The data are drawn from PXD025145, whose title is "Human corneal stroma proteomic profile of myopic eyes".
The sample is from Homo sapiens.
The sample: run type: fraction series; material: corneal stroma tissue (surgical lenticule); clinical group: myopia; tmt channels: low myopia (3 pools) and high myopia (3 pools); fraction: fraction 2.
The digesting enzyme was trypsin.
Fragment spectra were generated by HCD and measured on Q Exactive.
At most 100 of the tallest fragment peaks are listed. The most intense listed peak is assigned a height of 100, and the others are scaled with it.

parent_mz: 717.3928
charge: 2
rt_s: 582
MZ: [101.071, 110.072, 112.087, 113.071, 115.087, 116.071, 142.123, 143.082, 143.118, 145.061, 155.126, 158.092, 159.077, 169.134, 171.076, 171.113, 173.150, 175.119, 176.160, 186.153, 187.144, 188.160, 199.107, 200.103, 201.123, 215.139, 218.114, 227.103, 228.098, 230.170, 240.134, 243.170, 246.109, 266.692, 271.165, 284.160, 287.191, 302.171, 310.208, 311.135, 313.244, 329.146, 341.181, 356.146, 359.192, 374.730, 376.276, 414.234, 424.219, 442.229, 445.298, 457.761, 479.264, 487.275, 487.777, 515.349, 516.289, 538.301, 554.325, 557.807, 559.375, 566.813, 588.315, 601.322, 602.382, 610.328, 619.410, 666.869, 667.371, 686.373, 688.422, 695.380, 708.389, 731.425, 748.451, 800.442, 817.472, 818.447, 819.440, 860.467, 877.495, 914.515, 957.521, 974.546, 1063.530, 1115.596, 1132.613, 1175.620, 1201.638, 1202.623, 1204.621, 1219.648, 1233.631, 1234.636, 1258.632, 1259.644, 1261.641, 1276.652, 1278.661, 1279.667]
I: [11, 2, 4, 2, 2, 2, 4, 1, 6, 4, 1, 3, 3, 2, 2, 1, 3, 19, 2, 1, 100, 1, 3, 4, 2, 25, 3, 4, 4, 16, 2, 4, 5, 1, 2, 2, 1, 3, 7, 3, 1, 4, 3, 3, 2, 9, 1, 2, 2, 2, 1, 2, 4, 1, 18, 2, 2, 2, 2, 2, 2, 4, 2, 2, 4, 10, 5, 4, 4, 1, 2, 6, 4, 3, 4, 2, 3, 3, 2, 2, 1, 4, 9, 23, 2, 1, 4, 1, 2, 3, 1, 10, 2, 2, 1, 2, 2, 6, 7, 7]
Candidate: TLSGTPEESK[TMT6plex]R [99%]
Molecular formula: C57[13C]4H105N16[15N]O22
Explained intensity: 68%
Backbone bonds with an ion: 9 of 10
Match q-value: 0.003
Protein match: Isoform 4 of Collagen alpha-3(VI) chain (COL6A3, P12111-4)
Location: 219-229
Interpreted peaks:
imm(R-NH3)	112.087
internal SG	145.061
y1-NH3	158.092
internal GT	159.077
internal TP-CO	171.113
y1	175.119
a2	187.144
internal TP	199.107
internal LS	201.123
b2	215.139
internal PE	227.103
internal SGT-H2O	228.098
tag ion	230.170
internal SGT	246.109
b3-H2O	284.160
b3	302.171
b4-H2O	341.181
internal PEE	356.146
b4	359.192
b5-H2O	442.229
internal SK[TMT6plex]	445.298
y6-NH3++	479.264
y6++	487.777
y2-NH3	515.349
y7++	538.301
y8-H2O++	557.807
y8++	566.813
y9-H2O++	601.322
y3-NH3	602.382
y9++	610.328
y3	619.410
y10++	666.869
y10++ isotope	667.371
p-H2O++	708.389
y4-NH3	731.425
y4	748.451
y5-NH3	860.467
y5	877.495
y6-NH3	957.521
y6	974.546
y8-NH3	1115.596
y8	1132.613
y9-H2O	1201.638
y9-NH3	1202.623
y9	1219.648